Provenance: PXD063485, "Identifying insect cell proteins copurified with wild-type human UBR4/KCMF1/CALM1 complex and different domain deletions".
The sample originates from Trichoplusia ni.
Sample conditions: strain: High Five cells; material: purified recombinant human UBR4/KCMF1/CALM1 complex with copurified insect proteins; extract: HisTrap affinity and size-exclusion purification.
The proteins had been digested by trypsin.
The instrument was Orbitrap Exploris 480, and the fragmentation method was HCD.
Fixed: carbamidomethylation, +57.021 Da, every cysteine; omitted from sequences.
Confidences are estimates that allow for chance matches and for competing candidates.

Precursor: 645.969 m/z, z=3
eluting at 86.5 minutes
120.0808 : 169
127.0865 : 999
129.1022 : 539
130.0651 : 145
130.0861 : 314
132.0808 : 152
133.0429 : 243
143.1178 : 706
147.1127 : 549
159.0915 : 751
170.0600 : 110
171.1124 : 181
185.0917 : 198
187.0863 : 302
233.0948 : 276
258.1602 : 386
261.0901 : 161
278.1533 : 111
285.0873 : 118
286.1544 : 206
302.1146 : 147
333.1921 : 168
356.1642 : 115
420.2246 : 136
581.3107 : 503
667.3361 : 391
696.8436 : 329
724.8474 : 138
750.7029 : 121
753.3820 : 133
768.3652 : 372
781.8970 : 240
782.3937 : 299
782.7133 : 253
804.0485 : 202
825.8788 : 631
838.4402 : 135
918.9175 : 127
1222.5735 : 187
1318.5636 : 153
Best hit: VWDSDGN(deam)GGWRLTASWK - confident
PTMs: deamidation on N7 | Share of listed intensity explained: 47% | Cleavages seen: 9 of 16 | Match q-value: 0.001 | Source protein: Nucleoporin SEH1 (LOC113505304, A0A7E5WSG7) | Residues: 46-62
Peak annotations:
129.1022 y1-H2O
130.0861 y1-NH3
147.1127 y1
159.0915 immonium W
258.1602 a2
286.1544 b2
302.1146 internal WD
333.1921 y2
420.2246 y3
581.3107 y10++
667.3361 y12++
724.8474 y13++
768.3652 y14++
825.8788 y15++
918.9175 y16++